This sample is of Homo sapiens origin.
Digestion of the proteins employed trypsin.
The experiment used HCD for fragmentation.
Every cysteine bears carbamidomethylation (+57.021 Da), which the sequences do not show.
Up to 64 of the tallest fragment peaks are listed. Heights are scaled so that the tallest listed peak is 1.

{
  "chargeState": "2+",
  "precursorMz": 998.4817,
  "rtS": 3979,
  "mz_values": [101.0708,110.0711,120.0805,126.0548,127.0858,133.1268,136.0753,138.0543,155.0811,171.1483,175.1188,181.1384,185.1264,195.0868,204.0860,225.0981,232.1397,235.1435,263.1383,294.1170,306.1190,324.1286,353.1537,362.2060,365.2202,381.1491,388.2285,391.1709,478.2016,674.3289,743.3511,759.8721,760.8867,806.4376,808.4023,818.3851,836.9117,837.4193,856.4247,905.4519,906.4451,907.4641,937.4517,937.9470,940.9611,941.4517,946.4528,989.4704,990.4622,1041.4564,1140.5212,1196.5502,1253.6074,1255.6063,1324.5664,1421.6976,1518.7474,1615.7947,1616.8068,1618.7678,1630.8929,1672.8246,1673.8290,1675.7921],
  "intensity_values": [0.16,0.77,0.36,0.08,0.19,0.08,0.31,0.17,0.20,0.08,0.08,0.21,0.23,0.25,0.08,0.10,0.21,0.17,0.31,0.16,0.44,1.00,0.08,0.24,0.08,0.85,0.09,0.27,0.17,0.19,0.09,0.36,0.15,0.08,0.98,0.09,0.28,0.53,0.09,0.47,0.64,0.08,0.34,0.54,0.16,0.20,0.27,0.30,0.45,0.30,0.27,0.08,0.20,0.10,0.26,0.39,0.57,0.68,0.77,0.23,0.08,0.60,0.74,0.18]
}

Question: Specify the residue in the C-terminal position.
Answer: Arginine, written R.

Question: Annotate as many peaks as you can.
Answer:
101.07 → Q immonium
110.07 → H immonium
120.08 → F immonium
127.09 → GP-CO internal
155.08 → GP internal
175.12 → y1
185.13 → AL internal
195.09 → HG internal
232.14 → y2
306.12 → b3-H2O
324.13 → b3
353.15 → a4
381.15 → b4
388.23 → y4
478.20 → b5
743.35 → b8
759.87 → y14^2
808.40 → y15^2
836.91 → y16^2
837.42 → y16^2 iso1
856.42 → b9
905.45 → y17^2
940.96 → y18^2
989.47 → prec-H2O^2
1041.46 → y9
1140.52 → y10
1253.61 → y11
1421.70 → y13
1518.75 → y14
1615.79 → y15
1616.81 → y15 iso1
1672.82 → y16
1673.83 → y16 iso1

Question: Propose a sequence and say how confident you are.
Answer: DAHGPPPALVFSCQMGVGR (secure)

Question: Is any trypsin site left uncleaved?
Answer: No missed sites.

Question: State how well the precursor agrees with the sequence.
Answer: m/z (calc) = 998.4800; error = +1.7 ppm.

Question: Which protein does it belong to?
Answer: Paladin (PALD1, Q9ULE6), residues 300 to 318.